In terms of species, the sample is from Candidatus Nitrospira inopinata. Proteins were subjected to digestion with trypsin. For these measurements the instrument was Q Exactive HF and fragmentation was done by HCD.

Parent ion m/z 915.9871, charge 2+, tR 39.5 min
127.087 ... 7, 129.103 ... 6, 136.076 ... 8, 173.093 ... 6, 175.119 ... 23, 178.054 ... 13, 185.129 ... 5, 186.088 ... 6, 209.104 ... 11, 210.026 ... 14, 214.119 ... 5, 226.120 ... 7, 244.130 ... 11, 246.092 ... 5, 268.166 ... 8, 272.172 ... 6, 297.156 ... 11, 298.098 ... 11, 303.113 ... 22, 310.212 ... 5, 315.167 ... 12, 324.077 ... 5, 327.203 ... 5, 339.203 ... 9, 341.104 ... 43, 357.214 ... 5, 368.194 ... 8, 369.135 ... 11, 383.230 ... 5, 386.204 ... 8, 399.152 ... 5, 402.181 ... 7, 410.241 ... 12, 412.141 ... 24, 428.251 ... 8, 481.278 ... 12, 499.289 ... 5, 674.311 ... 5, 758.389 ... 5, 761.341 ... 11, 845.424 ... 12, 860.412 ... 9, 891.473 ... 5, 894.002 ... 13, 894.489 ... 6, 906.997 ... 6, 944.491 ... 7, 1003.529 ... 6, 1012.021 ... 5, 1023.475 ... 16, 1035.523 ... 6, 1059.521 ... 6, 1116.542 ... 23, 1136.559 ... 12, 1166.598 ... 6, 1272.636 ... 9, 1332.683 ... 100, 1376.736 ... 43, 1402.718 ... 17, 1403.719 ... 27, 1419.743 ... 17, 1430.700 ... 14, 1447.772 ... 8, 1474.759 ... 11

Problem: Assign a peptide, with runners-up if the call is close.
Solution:
1. LATAAAPVLYVSGEESPR, probability 0.99

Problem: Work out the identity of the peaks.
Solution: y12 1332.68, y13 1403.72, y1 175.12, y9 1023.48, int(ATAA) 315.17, b6-H2O 481.28, y10 1136.56, b5-H2O 410.24, int(ATA) 244.13, y7 761.34, y14 1474.76, y8 860.41, b4-H2O 339.20, b3-H2O 268.17, b5 428.25, immonium Y 136.08, int(ATA-H2O) 226.12, y2 272.17, b2 185.13, b6 499.29, y6 674.31, int(AAA) 214.12, b4 357.21, int(PVL) 310.21

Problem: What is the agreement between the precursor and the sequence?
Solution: Taking 915.9834 as the calculated m/z, the error equals +4.0 ppm.